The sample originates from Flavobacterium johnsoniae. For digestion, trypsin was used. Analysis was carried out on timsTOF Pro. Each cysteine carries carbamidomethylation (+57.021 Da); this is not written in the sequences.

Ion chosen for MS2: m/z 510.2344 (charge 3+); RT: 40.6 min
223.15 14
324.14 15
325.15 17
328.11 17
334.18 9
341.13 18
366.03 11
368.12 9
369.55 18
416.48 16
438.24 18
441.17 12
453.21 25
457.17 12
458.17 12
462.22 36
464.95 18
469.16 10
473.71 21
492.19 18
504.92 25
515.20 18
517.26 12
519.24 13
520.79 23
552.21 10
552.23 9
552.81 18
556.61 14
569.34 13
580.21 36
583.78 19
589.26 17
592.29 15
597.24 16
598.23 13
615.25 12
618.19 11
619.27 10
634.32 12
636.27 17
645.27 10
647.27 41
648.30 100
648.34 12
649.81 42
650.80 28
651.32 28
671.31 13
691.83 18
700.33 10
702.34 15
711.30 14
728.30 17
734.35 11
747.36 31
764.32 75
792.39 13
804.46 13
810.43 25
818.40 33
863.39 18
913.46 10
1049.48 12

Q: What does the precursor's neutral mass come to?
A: A neutral mass of 1527.681 Da follows from (m/z − 1.00728) × 3.

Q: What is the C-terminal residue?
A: Lysine (K).

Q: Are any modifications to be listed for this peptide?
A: Yes. On the peptide: deamidation on N3.

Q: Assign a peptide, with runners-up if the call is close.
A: ETN(+0.98)DHIAVWEGEK
Estimated probability: 0.99

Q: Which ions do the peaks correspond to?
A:
b3-H2O: 328.11
int. N(+0.98)DH: 368.12
y4: 462.22
b5-H2O: 580.21
y10-NH3++: 583.78
y10++: 592.29
y5: 648.30
y11++: 649.81
y12-NH3++: 691.83
y12++: 700.33
b6: 711.30
y6: 747.36
b7-H2O: 764.32
y7: 818.40
b8-H2O: 863.39
b9-H2O: 1049.48

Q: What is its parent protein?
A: Xaa-Pro aminopeptidase (BKM63_04625, A0A1J7CPI7), residues 84 to 96; the same sequence is also encoded elsewhere (other genes: 1).